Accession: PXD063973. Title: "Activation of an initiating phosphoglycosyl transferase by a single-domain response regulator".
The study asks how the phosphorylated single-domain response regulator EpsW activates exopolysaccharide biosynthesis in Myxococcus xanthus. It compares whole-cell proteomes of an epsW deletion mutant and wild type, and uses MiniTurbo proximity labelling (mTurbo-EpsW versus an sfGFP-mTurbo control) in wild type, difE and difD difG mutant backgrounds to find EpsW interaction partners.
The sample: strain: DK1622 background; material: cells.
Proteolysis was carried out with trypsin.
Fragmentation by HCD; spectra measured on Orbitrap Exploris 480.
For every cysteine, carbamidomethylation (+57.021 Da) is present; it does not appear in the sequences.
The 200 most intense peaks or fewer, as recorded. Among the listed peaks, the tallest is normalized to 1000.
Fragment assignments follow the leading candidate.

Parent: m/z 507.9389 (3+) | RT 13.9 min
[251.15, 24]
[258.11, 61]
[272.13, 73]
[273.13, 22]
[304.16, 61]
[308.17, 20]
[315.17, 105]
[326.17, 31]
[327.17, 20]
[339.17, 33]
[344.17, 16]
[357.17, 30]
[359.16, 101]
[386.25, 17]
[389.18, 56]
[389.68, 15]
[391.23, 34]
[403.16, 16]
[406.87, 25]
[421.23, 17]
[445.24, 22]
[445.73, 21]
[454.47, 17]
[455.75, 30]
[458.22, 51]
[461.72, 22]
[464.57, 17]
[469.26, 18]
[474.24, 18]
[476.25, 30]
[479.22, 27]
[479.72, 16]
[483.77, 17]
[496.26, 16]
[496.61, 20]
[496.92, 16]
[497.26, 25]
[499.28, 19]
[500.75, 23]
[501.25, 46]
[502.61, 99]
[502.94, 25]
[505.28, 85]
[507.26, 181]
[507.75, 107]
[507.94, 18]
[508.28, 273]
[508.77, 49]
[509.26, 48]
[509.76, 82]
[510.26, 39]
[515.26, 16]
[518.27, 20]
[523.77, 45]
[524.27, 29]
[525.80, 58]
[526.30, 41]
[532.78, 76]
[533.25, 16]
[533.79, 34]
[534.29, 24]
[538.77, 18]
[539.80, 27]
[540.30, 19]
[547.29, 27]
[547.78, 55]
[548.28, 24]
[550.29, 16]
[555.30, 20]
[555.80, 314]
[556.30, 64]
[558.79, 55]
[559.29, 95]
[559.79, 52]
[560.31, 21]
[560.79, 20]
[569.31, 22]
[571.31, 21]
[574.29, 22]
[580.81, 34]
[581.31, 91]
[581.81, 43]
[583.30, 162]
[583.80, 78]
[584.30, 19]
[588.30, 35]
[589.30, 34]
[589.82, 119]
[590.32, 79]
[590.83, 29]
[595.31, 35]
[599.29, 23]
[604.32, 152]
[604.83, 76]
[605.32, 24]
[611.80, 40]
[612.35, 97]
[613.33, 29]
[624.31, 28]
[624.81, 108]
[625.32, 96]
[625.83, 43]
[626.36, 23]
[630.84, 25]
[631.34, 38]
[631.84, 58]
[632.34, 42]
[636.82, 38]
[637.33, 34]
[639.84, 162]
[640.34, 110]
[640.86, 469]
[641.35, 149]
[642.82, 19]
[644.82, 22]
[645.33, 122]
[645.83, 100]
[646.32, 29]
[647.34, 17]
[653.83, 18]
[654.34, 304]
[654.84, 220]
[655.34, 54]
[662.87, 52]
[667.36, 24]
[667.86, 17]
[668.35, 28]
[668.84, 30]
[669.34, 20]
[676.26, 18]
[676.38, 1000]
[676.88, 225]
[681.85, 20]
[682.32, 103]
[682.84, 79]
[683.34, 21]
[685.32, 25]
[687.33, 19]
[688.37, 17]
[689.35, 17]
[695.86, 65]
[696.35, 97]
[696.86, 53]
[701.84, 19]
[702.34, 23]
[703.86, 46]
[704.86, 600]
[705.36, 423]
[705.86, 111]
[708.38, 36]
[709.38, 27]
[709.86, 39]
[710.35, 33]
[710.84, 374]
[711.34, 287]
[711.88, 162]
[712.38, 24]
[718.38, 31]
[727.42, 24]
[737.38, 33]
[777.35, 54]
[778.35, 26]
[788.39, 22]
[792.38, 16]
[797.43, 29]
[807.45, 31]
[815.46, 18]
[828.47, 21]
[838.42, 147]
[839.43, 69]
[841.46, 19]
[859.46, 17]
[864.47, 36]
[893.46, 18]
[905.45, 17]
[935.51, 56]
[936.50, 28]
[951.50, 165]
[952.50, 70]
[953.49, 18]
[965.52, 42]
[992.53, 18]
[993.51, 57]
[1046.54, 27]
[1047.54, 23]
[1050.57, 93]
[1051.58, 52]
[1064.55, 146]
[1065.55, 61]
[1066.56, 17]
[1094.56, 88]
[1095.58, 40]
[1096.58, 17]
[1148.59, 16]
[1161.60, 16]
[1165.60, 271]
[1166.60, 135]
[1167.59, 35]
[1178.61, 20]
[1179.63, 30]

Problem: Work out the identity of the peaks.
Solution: 315.17 y3 +APQ, 737.38 y6 +RHE, 838.42 y7 +T, 951.50 y8 +I, 476.25 y8^2+, 1050.57 y9 +V, 589.82 y10^2+ +Q, 654.34 y11^2+ +E, 704.86 y12^2+ +T, 571.31 b5, 539.80 b9^2+, 604.32 b10^2+ +E, 639.84 b11^2+ +A, 688.37 b12^2+ +P, 1161.60 y10-NH3, 580.81 y10-H2O^2+, 581.31 y10-NH3^2+, 645.33 y11-H2O^2+, 695.86 y12-H2O^2+, 696.35 y12-NH3^2+, 326.17 b3-H2O, 667.36 b6-NH3, 630.84 b11-H2O^2+, 631.34 b11-NH3^2+, 507.94 precursor^3+, 359.16 int TEQ, 458.22 int TEQV, 540.30 b9^2+ iso1, 581.81 y10-NH3^2+ iso1, 590.32 y10^2+ iso1, 604.83 b10^2+ iso1, 631.84 b11-NH3^2+ iso1, 632.34 b11-NH3^2+ iso2, 640.34 b11^2+ iso1, 654.84 y11^2+ iso1, 655.34 y11^2+ iso2, 696.86 y12-NH3^2+ iso1, 705.36 y12^2+ iso1, 705.86 y12^2+ iso2, 839.43 y7 iso1, 952.50 y8 iso1, 1051.58 y9 iso1

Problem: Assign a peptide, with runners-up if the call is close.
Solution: ITEQVITRHEAPQ (0.99)

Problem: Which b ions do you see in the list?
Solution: b5, b9, b10, b11 and b12.